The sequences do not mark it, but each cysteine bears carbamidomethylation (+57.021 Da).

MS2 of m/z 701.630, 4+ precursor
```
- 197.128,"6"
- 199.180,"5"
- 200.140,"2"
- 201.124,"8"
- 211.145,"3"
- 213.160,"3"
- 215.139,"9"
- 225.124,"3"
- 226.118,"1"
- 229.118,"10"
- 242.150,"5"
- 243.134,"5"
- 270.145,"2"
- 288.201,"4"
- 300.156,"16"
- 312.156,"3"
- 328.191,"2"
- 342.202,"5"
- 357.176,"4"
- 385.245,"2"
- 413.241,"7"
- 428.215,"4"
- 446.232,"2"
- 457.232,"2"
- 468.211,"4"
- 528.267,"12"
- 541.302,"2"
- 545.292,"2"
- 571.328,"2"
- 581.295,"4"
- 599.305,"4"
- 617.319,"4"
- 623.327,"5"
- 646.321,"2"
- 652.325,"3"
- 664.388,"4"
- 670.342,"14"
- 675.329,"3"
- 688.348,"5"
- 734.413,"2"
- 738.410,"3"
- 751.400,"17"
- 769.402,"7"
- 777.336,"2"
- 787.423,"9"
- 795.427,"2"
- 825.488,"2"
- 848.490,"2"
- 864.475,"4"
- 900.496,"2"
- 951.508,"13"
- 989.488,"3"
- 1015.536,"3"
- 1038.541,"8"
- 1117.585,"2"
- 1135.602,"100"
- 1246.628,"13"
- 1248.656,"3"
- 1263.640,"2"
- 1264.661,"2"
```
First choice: EISSSLAVLDLIDAIQPSSINYDLVK - 0.90
Molecular formula: C125H207N29O43
Theoretical neutral mass: 2802.4903 Da
Matched intensity: 77%
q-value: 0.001
From protein: Plastin-3 (pls3, Q6DG81)
Position in protein: 545-570
Species: Danio rerio
Stretches of unproven order: E1-I2, S3-L6, L11-I15, N21-K26
Peak labels:
int(IS): 201.124
int(VL): 213.160
a2: 215.139
b2-H2O: 225.124
int(QP): 226.118
int(LD): 229.118
int(IQ): 242.150
b2: 243.134
int(IDA): 300.156
b3-H2O: 312.156
int(LDL): 342.202
int(LIDA): 413.241
int(DAIQ): 428.215
int(DLID): 457.232
b6-H2O: 599.305
b6: 617.319
y11-H2O²⁺: 623.327
b7-H2O: 670.342
b7: 688.348
y6: 751.400
b8-H2O: 769.402
b8: 787.423
y7: 864.475
b9: 900.496
y8: 951.508
b10: 1015.536
y9: 1038.541
y10-H2O: 1117.585
y10: 1135.602
y11-NH3: 1246.628
y11: 1263.640

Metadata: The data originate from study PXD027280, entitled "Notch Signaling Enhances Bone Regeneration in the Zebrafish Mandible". Sampled organism(s): Danio rerio. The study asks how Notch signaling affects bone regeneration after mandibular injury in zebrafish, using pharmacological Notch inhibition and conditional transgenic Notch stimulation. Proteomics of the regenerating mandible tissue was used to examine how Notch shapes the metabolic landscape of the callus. Conditions of this sample: material: regenerating mandible tissue. Proteolytic enzyme: trypsin. What were the spectra measured on? Q Exactive HF. Fragments with a clear isotope pattern were recalculated as singly charged ions.